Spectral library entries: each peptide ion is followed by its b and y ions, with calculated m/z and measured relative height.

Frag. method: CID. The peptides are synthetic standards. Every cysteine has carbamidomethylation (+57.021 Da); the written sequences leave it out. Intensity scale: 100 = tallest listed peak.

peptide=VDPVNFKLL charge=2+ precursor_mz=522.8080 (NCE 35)
BEGIN PEAKS
215.103 -- 5 "b2"
245.186 -- 2 "y2"
373.281 -- 1 "y3"
411.224 -- 2 "b4"
415.760 -- 100 "y7^2"
457.261 -- 3 "b8^2"
473.274 -- 4 "y8^2"
634.392 -- 7 "y5"
672.335 -- 2 "b6"
733.461 -- 1 "y6"
800.430 -- 2 "b7"
830.513 -- 19 "y7"
913.514 -- 3 "b8"
END PEAKS

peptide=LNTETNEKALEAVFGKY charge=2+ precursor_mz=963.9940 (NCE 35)
BEGIN PEAKS
310.176 -- 8 "y2"
329.182 -- 4 "b3"
367.198 -- 19 "y3"
458.225 -- 5 "b4"
465.730 -- 3 "b8^2"
501.249 -- 1 "b9^2"
514.266 -- 48 "y4"
557.791 -- 3 "b10^2"
559.272 -- 5 "b5"
613.334 -- 25 "y5"
622.312 -- 7 "b11^2"
627.840 -- 2 "y11^2"
657.830 -- 11 "b12^2"
673.315 -- 5 "b6"
684.372 -- 34 "y6"
707.365 -- 11 "b13^2"
735.385 -- 19 "y13^2"
780.899 -- 10 "b14^2"
799.907 -- 20 "y14^2"
802.358 -- 24 "b7"
809.410 -- 11 "b15^2"
813.414 -- 26 "y7"
850.430 -- 34 "y15^2"
873.457 -- 49 "b16^2"
907.452 -- 12 "y16^2"
926.498 -- 24 "y8"
930.453 -- 10 "b8"
997.535 -- 25 "y9"
1001.490 -- 17 "b9"
1114.574 -- 29 "b10"
1125.630 -- 24 "y10"
1243.616 -- 45 "b11"
1254.673 -- 11 "y11"
1314.654 -- 29 "b12"
1368.716 -- 16 "y12"
1413.722 -- 100 "b13"
1469.763 -- 19 "y13"
1560.790 -- 38 "b14"
1598.806 -- 6 "y14"
1617.812 -- 18 "b15"
END PEAKS

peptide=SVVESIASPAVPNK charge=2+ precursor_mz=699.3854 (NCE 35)
BEGIN PEAKS
358.208 -- 56 "y3"
415.219 -- 1 "b4"
457.277 -- 4 "y4"
502.251 -- 2 "b5"
606.335 -- 4 "y12^2"
615.335 -- 10 "b6"
625.367 -- 13 "y6"
686.372 -- 13 "b7"
712.399 -- 17 "y7"
773.404 -- 8 "b8"
783.436 -- 15 "y8"
896.520 -- 2 "y9"
941.494 -- 4 "b10"
983.552 -- 3 "y10"
1040.562 -- 100 "b11"
1112.595 -- 1 "y11"
1251.658 -- 2 "b13"
END PEAKS

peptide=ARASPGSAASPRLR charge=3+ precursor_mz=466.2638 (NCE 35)
BEGIN PEAKS
175.119 -- 18 "y1"
228.146 -- 13 "b2"
242.137 -- 3 "b5^2"
270.648 -- 3 "b6^2"
271.182 -- 16 "y4^2"
288.203 -- 7 "y2"
299.183 -- 4 "b3"
314.164 -- 20 "b7^2"
349.683 -- 18 "b8^2"
350.217 -- 16 "y6^2"
385.201 -- 24 "b9^2"
386.215 -- 11 "b4"
428.717 -- 7 "b10^2"
429.251 -- 8 "y8^2"
444.304 -- 3 "y3"
457.762 -- 9 "y9^2"
506.288 -- 58 "y10^2"
540.289 -- 21 "b6"
541.357 -- 35 "y4"
549.804 -- 52 "y11^2"
555.294 -- 55 "b12^2"
585.323 -- 100 "y12^2"
611.836 -- 59 "b13^2"
627.321 -- 28 "b7"
628.389 -- 20 "y5"
698.358 -- 35 "b8"
699.426 -- 18 "y6"
769.395 -- 13 "b9"
770.463 -- 6 "y7"
856.427 -- 5 "b10"
857.495 -- 3 "y8"
END PEAKS

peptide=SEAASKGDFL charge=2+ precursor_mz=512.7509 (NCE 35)
BEGIN PEAKS
217.082 -- 48 "b2"
279.170 -- 9 "y2"
288.119 -- 22 "b3"
359.156 -- 15 "b4"
404.714 -- 4 "y8^2"
446.188 -- 5 "b5"
447.204 -- 10 "b9^2"
451.219 -- 3 "y4"
469.235 -- 2 "y9^2"
574.283 -- 5 "b6"
579.314 -- 7 "y5"
666.346 -- 34 "y6"
737.383 -- 30 "y7"
746.332 -- 12 "b8"
808.420 -- 100 "y8"
893.400 -- 24 "b9"
END PEAKS

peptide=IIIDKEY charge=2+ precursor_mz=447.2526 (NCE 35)
BEGIN PEAKS
182.081 -- 11 "y1"
227.175 -- 31 "b2"
356.716 -- 6 "b6^2"
390.711 -- 1 "y6^2"
583.381 -- 1 "b5"
667.330 -- 100 "y5"
712.424 -- 12 "b6"
780.414 -- 4 "y6"
END PEAKS

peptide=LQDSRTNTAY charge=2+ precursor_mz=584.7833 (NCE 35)
BEGIN PEAKS
182.081 -- 9 "y1"
242.150 -- 20 "b2"
253.118 -- 11 "y2"
354.166 -- 3 "y3"
357.177 -- 8 "b3"
408.204 -- 3 "b7^2"
444.209 -- 3 "b4"
458.728 -- 12 "b8^2"
464.212 -- 1 "y8^2"
468.209 -- 4 "y4"
494.246 -- 100 "b9^2"
528.241 -- 8 "y9^2"
569.257 -- 4 "y5"
600.310 -- 10 "b5"
701.358 -- 6 "b6"
725.358 -- 3 "y6"
812.390 -- 11 "y7"
815.401 -- 11 "b7"
916.448 -- 21 "b8"
927.417 -- 59 "y8"
987.485 -- 23 "b9"
1055.475 -- 1 "y9"
END PEAKS

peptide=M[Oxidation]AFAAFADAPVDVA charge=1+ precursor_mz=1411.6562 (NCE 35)
BEGIN PEAKS
437.185 -- 1 "b4"
500.271 -- 4 "y5"
508.222 -- 3 "b5"
571.309 -- 5 "y6"
655.291 -- 4 "b6"
686.336 -- 1 "y7"
726.328 -- 13 "b7"
757.373 -- 3 "y8"
841.355 -- 18 "b8"
904.441 -- 7 "y9"
912.392 -- 66 "b9"
975.478 -- 2 "y10"
1009.445 -- 2 "b10"
1108.513 -- 20 "b11"
1193.584 -- 2 "y12"
1223.540 -- 18 "b12"
1322.609 -- 100 "b13"
END PEAKS

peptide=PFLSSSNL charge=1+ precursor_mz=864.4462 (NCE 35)
BEGIN PEAKS
245.128 -- 7 "b2"
333.177 -- 3 "y3"
358.213 -- 35 "b3"
420.209 -- 1 "y4"
445.245 -- 62 "b4"
507.241 -- 37 "y5"
532.277 -- 20 "b5"
619.309 -- 32 "b6"
620.325 -- 46 "y6"
733.352 -- 100 "b7"
767.393 -- 8 "y7"
END PEAKS